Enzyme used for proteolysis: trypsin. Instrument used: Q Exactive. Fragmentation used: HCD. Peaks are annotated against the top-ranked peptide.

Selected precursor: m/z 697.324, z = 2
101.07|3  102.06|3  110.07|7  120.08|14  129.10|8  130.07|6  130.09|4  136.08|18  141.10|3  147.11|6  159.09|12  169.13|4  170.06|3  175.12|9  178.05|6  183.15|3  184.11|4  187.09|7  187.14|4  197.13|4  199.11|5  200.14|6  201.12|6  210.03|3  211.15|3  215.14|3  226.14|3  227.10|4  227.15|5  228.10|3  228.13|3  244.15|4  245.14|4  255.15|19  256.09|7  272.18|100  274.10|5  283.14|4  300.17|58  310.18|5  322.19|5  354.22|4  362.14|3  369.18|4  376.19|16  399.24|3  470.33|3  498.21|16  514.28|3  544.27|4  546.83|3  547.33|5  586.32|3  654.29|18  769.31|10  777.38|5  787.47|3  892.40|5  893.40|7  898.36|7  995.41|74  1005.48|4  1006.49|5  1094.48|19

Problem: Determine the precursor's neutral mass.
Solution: 1392.633 Da, obtained as 2 × (m/z − 1.00728).

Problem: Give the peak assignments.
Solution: 175.12 y1 +R, 376.19 y3 +NS, 654.29 y5 +YD, 769.31 y6 +D, 898.36 y7 +E, 995.41 y8 +P, 498.21 y8 2+, 1094.48 y9 +V, 300.17 b2 +WI, 399.24 b3 +V, 272.18 a2, 169.13 int(VP-CO), 197.13 int(VP), 199.11 int(PE-CO), 227.10 int(PE), 102.06 Imm-E, 136.08 Imm-Y, 159.09 Imm-W

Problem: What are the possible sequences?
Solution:
- WIVPEDYDNSR [very high]